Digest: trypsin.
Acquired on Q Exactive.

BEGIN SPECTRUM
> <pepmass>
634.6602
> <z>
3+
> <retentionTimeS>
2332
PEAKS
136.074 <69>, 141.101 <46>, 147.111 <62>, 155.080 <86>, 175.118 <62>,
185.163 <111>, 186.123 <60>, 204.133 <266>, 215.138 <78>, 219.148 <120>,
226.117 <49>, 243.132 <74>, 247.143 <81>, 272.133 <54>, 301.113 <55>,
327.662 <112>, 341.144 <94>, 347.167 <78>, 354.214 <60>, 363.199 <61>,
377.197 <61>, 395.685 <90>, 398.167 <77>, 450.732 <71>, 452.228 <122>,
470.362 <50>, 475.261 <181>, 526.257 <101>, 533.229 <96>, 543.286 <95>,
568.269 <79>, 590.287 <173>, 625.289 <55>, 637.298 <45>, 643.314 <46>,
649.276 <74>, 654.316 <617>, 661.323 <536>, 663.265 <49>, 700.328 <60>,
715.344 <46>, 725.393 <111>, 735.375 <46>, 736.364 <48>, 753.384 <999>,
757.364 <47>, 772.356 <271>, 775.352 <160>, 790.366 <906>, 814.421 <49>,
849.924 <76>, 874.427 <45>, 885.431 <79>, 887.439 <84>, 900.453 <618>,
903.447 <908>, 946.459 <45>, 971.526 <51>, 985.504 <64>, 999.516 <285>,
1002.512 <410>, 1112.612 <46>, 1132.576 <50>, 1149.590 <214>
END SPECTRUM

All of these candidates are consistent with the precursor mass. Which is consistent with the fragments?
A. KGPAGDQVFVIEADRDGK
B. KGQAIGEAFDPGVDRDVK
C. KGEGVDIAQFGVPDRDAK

Option A, KGPAGDQVFVIEADRDGK. b and y ions matched: 24 for A, 3 for B and 4 for C.

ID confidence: 99%
Fragment annotation: 147.11 = y1, 155.08 = int. GP, 186.12 = b2, 204.13 = y2, 215.14 = int. IE-CO, 219.15 = int. VF-CO, 226.12 = int. GPA, 243.13 = int. IE, 247.14 = int. VF, 272.13 = int. DR, 301.11 = int. GDQ, 327.66 = b7++, 341.14 = int. PAGD, 354.21 = b4, 377.20 = b8++, 395.69 = y7++, 450.73 = b9++, 452.23 = y8++, 475.26 = y4, 526.26 = b6, 568.27 = int. PAGDQV, 590.29 = y5, 637.30 = b7-NH3, 643.31 = y6-H2O, 654.32 = b7, 661.32 = y6, 725.39 = a8, 735.38 = b8-H2O, 736.36 = b8-NH3, 753.38 = b8, 772.36 = y7-H2O, 790.37 = y7, 849.92 = b16++, 885.43 = y8-H2O, 887.44 = y17++, 900.45 = b9, 903.45 = y8, 971.53 = a10, 999.52 = b10, 1002.51 = y9, 1112.61 = b11, 1149.59 = y10